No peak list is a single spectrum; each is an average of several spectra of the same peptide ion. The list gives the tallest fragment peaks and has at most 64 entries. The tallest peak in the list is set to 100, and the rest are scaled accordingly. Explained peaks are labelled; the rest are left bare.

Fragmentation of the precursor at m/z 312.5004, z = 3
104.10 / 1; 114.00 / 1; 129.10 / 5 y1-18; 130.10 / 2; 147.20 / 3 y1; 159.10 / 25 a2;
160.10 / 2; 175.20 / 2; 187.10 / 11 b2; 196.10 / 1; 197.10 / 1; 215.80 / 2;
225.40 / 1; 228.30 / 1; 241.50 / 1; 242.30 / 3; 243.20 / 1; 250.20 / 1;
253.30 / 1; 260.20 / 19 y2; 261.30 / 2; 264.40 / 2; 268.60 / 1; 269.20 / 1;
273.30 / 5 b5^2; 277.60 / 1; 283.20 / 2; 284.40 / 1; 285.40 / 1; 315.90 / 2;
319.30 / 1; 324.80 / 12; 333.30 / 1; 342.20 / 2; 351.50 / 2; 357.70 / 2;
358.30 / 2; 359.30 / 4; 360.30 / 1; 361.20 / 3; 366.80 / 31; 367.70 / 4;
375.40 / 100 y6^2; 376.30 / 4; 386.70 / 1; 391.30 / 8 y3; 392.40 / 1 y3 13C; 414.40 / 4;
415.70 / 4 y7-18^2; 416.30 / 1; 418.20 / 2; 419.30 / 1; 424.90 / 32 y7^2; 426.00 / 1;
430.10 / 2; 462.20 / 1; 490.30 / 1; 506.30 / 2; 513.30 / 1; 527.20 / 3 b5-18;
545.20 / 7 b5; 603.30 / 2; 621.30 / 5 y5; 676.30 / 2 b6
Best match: SVKDDMLK
Est. probability: 0.99
Modifications: none; Molecular formula: C39H70N10O14S; Monoisotopic mass: 934.4794 Da; Matched intensity: 64%; Cleavages seen: 6 of 7; Organism: Escherichia coli

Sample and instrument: Origin (species): Escherichia coli. MS2 fragmentation method: CID. Fragment masses are of low resolution, good to about 0.5 m/z.